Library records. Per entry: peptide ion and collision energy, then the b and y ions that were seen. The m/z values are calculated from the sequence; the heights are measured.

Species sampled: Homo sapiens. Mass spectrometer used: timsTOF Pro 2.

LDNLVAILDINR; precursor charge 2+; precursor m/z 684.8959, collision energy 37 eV
229.118 5 b2
289.162 9 y2
343.161 84 b3
402.246 40 y3
456.245 18 b4
517.273 29 y4
555.314 8 b5
626.351 12 b6
630.357 46 y5
739.435 5 b7
743.441 40 y6
814.478 100 y7
913.547 54 y8
1026.631 12 y9
1140.674 3 y10
1255.700 3 y11

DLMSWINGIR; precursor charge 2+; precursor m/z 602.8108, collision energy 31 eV
360.159 26 b3
447.191 18 b4
459.267 43 y4
572.352 100 y5
633.270 16 b5
746.354 7 b6
758.431 39 y6
845.463 66 y7
976.503 27 y8

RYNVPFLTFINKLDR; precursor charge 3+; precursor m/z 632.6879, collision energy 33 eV
290.146 25 y2
315.672 22 b5^2
323.188 50 y5^2
379.730 17 y6^2
389.206 38 b6^2
403.230 16 y3
434.215 27 b3
445.748 39 b7^2
453.264 39 y7^2
496.272 56 b8^2
503.788 52 y8^2
531.325 19 y4
533.283 52 b4
560.330 21 y9^2
645.368 100 y5
682.390 28 y11^2
758.452 41 y6
777.404 48 b6
803.959 20 b13^2
890.488 20 b7
905.520 26 y7
991.536 28 b8
1006.568 43 y8
1119.652 26 y9
1138.604 49 b9
1266.720 6 y10

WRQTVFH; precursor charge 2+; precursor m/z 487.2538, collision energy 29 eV
303.145 100 y2
343.188 74 b2
503.261 21 y4
572.294 71 b4
671.362 33 b5
787.421 39 y6
818.431 36 b6

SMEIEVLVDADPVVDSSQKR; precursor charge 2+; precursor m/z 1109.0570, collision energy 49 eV
348.122 44 b3
461.206 44 b4
518.305 33 y4
590.249 100 b5
605.337 60 y5
689.317 77 b6
720.363 49 y6
802.401 36 b7
819.432 47 y7
901.470 11 b8
1015.553 71 y9
1016.497 24 b9
1087.534 10 b10
1130.580 23 y10
1201.617 42 y11
1202.561 61 b11
1299.614 78 b12
1316.644 71 y12
1398.682 10 b13
1415.713 49 y13
1528.797 24 y14

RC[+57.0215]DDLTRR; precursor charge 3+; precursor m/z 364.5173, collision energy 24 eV
216.638 100 y3^2
273.180 41 y4^2
330.693 7 y5^2
388.206 17 y6^2
432.166 32 b3
432.268 7 y3
547.193 71 b4
660.277 33 b5
761.325 29 b6